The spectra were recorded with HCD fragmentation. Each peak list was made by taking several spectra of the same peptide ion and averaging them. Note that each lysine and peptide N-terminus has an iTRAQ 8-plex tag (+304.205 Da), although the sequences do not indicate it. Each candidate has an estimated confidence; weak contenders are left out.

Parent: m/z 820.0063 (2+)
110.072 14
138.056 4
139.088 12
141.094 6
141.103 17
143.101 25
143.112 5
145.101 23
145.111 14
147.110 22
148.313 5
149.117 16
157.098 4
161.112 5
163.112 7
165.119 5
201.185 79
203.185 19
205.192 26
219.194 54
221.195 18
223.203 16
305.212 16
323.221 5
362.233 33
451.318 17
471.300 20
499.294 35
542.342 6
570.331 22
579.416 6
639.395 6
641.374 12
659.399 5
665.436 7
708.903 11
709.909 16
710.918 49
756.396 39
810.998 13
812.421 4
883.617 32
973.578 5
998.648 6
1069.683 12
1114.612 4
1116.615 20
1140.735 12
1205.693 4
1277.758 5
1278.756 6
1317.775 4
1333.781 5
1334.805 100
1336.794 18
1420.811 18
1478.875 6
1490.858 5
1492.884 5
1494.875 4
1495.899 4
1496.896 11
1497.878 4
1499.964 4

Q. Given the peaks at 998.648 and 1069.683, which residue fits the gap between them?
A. Delta = 71.035; match: alanine (A) (residue mass 71.037).

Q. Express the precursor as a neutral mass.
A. 1637.998 Da, from (m/z − 1.00728) × 2.

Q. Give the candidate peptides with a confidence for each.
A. GHAADKK
Certainty: 99%

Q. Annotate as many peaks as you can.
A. imm H (110.072), whole tag (305.212), b1 (362.233), y1 (451.318), a2 (471.300), b2 (499.294), a3 (542.342), b3 (570.331), y6++ (639.395), b4 (641.374), b5 (756.396), prec-H2O++ (810.998), y2 (883.617), y3 (998.648), y4 (1069.683)

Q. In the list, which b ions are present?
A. b1, b2, b3, b4 and b5.

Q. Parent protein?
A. Small ribosomal subunit protein uS19 (rpsS, P0A7U3), residues 82 to 88.

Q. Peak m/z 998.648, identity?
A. Peak m/z 998.648 -> y3: the last 3 residues (DKK), charge 1+.